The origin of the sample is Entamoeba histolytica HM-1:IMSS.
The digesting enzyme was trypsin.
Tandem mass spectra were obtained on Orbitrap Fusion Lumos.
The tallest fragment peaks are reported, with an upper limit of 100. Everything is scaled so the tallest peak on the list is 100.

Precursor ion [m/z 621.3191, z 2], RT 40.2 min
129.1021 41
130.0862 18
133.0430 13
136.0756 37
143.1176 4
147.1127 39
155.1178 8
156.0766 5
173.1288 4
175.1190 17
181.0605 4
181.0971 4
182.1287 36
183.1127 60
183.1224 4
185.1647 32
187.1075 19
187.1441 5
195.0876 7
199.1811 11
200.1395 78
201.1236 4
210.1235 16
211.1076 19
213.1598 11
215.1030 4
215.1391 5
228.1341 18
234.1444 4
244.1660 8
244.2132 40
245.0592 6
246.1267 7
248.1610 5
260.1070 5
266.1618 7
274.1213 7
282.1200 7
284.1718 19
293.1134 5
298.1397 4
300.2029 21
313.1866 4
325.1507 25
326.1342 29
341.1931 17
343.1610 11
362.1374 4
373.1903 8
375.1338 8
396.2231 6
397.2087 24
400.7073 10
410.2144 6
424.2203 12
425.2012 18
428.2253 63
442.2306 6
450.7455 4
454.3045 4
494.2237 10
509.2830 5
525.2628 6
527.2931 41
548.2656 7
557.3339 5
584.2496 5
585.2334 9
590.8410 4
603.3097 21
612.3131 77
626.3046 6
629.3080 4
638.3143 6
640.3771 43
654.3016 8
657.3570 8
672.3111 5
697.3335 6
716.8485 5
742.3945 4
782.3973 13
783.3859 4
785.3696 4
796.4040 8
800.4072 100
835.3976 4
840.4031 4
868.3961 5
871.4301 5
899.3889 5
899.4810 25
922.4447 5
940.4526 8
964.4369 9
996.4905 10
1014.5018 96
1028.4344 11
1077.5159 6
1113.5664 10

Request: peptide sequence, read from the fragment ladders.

With m/z 621.3191 and charge 2+, the precursor has a neutral mass of 1240.624 Da.

Beginning at water plus a proton (19.018), read the y ions from the C-terminus:
y1 147.1127: +128.0949 = K
y2 284.1718: +137.0591 = H
y3 341.1931: +57.0213 = G
y4 428.2253: +87.0322 = S
y5 527.2931: +99.0678 = V
y6 640.3771: +113.0840 = L/I
y7 800.4072: +160.0301 = C(+57.02)
y8 899.4810: +99.0738 = V
y9 1014.5018: +115.0208 = D
y10 1113.5664: +99.0646 = V
MH+ exceeds the last y ion by 128.06, corresponding to Q

For the b series, read from the N-terminus and start from a proton (1.007):
b2 228.1341: +227.1268 = a gap consistent with A + R, or L/I + N, or Q + V
b3 343.1610: +115.0269 = D
b4 442.2306: +99.0696 = V

The peptide matched here is QVDVC(+57.02)LVSGHK; its mass is calculated as 1240.623 Da. Note that the steps do not separate L from I.

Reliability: 99%
Fragment ions: 800.4072 is y7; 1014.5018 is y9; 200.1395 is a2; 612.3131 is precursor-18(2+); 428.2253 is y4; 640.3771 is y6; 129.1021 is y1-18; 527.2931 is y5; 147.1127 is y1; 185.1647 is internal LV-28; 326.1342 is b3-17; 899.4810 is y8; 325.1507 is b3-18; 187.1075 is internal VS; 284.1718 is y2; 211.1076 is b2-17; 130.0862 is y1-17; 425.2012 is b4-17; 228.1341 is b2; 341.1931 is y3; 210.1235 is b2-18; 133.0430 is Imm-C(cam); 782.3973 is y7-18; 424.2203 is b4-18; 343.1610 is b3; 213.1598 is internal LV; 996.4905 is y9-18; 1113.5664 is y10; 400.7073 is y7(2+); 585.2334 is b5-17; 796.4040 is b7-18; 940.4526 is b9-18; 373.1903 is internal VC(+57.02)L; 375.1338 is internal DVC(+57.02); 282.1200 is internal SGH; 246.1267 is internal C(+57.02)L-28; 266.1618 is y2-18; 195.0876 is internal GH; 548.2656 is b10(2+); 274.1213 is internal C(+57.02)L; 697.3335 is b6-18; 410.2144 is y4-18; 1077.5159 is b10-18; 442.2306 is b4; 509.2830 is y5-18; 584.2496 is b5-18; 260.1070 is internal VC(+57.02); 215.1030 is internal VD; 783.3859 is y7-17